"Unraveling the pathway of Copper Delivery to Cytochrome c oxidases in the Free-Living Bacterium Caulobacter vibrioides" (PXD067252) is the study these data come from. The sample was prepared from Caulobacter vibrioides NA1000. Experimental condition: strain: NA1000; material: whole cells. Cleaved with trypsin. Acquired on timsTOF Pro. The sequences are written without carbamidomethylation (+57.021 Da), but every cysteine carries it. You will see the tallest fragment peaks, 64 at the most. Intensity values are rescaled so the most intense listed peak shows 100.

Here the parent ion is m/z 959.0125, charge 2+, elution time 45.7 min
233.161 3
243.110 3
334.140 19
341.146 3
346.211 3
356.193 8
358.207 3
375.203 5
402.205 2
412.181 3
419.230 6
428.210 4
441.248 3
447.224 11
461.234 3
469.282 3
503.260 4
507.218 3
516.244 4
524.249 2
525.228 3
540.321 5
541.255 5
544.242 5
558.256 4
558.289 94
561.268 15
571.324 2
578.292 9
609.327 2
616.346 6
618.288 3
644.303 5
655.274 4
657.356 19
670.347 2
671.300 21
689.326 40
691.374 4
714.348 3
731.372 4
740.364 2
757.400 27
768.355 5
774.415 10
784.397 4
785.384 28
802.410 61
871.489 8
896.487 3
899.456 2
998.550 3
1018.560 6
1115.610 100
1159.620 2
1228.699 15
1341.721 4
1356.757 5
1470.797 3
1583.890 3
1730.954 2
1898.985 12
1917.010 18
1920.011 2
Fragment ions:
- 346.211: y3
- 461.234: y4
- 558.289: y5
- 657.356: y6
- 871.489: y8
- 1018.560: y9
- 1115.610: y10
- 1228.699: y11
- 1356.757: y12
- 1470.797: y13
- 1583.890: y14
- 1730.954: y15
- 334.140: b3
- 447.224: b4
- 561.268: b5
- 689.326: b6
- 802.410: b7
- 899.456: b8
- 1159.620: b10
- 541.255: y5-NH3
- 544.242: b5-NH3
- 784.397: b7-H2O
- 785.384: b7-NH3
- 1341.721: b12-H2O
- 419.230: a4
- 774.415: a7
- 1917.010: precursor
- 243.110: internal NQ
- 341.146: internal PDQ
- 356.193: internal LNQ
- 375.203: internal FLN
- 412.181: internal PDQA
- 503.260: internal FLNQ
Top hit: ADFLNQLPFLTVPDQAK, 99%
Modified residues: none
Elemental formula: C89H137N21O26
Precursor mass error: +3.2 ppm
Explained intensity: 77%
Backbone bonds with an ion: 13 of 16
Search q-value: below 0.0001
Precursor neutral mass: 1916.010 Da